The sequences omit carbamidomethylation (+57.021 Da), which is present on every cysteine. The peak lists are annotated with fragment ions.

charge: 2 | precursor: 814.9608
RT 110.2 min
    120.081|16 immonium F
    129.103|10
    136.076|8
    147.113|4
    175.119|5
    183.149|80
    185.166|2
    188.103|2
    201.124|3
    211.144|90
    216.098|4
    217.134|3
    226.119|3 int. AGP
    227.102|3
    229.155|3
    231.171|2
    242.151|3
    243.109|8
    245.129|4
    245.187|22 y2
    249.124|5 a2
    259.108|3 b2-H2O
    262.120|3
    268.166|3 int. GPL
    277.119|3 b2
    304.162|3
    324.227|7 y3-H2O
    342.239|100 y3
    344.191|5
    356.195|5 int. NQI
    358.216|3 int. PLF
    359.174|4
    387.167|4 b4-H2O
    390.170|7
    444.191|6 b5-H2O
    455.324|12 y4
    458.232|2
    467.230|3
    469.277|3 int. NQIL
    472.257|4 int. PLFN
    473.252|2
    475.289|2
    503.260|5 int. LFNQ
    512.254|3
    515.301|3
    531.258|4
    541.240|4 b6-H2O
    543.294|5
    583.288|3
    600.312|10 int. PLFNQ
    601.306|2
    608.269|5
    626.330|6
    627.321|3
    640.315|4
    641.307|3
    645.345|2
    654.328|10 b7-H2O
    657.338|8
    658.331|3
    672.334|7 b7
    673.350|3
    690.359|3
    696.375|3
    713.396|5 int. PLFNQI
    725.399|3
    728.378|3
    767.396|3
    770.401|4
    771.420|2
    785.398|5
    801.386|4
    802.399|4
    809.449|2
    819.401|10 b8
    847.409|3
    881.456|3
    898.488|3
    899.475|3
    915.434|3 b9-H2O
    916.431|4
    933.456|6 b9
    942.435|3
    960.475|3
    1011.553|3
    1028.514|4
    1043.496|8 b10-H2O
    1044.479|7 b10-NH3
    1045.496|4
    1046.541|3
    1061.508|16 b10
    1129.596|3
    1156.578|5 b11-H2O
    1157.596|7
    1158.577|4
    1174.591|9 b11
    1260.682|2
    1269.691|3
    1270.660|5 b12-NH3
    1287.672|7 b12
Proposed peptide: EFGAGPLFNQILPLL [0.99]
Chemical formula: C79H121N17O20
Precursor mass error: +5.9 ppm
Cleavages seen: 8 of 14
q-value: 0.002
Protein: Splicing factor 3B subunit 1 (SF3B1, O75533)
Position in protein: 525-539
Organism: Homo sapiens
Termini: one end was not made by the enzyme
Order taken from the database: E1-F2, G3-L7

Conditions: The sample was prepared from Homo sapiens. Recorded for this sample: material: cells; extract: anti-Flag immunoprecipitation. Cleavage enzyme: trypsin. Instrument: Q Exactive HF; fragmentation: HCD.